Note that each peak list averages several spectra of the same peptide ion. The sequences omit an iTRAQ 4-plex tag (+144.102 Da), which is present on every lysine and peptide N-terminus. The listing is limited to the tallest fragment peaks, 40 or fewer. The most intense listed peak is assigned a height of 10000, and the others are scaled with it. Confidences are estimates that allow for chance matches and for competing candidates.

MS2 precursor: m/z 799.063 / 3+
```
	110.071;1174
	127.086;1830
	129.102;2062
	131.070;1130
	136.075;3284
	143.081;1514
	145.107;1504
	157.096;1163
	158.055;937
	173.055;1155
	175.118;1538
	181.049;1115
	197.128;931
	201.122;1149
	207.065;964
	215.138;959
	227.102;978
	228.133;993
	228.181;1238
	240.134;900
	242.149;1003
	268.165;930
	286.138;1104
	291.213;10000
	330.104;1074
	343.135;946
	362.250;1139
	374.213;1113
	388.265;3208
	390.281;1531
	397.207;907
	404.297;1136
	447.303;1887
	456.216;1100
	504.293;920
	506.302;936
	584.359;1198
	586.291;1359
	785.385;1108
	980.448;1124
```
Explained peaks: 175.118 -> y1 +R, 374.213 -> y3 +QA, 586.291 -> y5 +PD, 785.385 -> y7 +AQ, 504.293 -> b3 +M[Oxidation]LV, 980.448 -> b7, 145.107 -> cleaved tag
Proposed sequence: M[Oxidation]LVDM[Oxidation]VDVVFADVAQPDQAR
Chance of being right: 0.90
Also possible: none
Theoretical neutral mass: 2394.1681 Da
Matched intensity: 14%
Bond coverage: 6 of 19

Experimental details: Species: Plasmodium falciparum. Method used for fragmentation: HCD.